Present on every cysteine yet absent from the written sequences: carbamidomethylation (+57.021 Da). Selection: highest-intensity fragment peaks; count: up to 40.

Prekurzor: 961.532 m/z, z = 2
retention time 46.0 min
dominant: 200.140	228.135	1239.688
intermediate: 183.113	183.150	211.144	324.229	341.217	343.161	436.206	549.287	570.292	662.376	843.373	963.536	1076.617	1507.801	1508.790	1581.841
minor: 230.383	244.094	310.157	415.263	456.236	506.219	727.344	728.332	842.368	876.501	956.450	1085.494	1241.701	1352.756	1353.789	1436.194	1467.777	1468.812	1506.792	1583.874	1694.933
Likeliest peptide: NIINDIYLSTILIDSSK (confidence 0.99)
Modifications: none | Chemical formula: C86H144N20O29 | Calculated monoisotopic mass: 1921.0408 Da | Bond coverage: 11 of 16 | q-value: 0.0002
Annotated peaks:
| m/z | ion |
|---|---|
| 200.14 | a2 |
| 228.14 | b2 |
| 341.22 | b3 |
| 343.16 | int. IND |
| 436.21 | y4 |
| 549.29 | y5 |
| 570.29 | b5 |
| 662.38 | y6 |
| 876.50 | y8 |
| 963.54 | y9 |
| 1076.62 | y10 |
| 1239.69 | y11 |
| 1352.76 | y12 |
| 1467.78 | y13 |
| 1468.81 | b13-18 |
| 1581.84 | y14 |
| 1583.87 | b14-18 |
| 1694.93 | y15 |

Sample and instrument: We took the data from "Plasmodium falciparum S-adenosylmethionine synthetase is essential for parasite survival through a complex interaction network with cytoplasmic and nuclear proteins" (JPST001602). The study characterises S-adenosylmethionine synthetase (PfSAMS) of Plasmodium falciparum with a conditional knockdown and proximity-dependent biotin identification (BioID). Parasite lines expressing PfSAMS fused to GFP-BirA were biotin-labelled, and biotinylated proteins from schizonts or gametocytes were enriched on streptavidin and compared with controls to define the PfSAMS interaction network. The sample: organism: Plasmodium falciparum; strain: NF54; extract: streptavidin pull-down of biotinylated proteins; method: nanoLC-MS/MS Orbitrap Exploris 480 DDA positive mode. The sample was digested using trypsin. Fragmentation | HCD.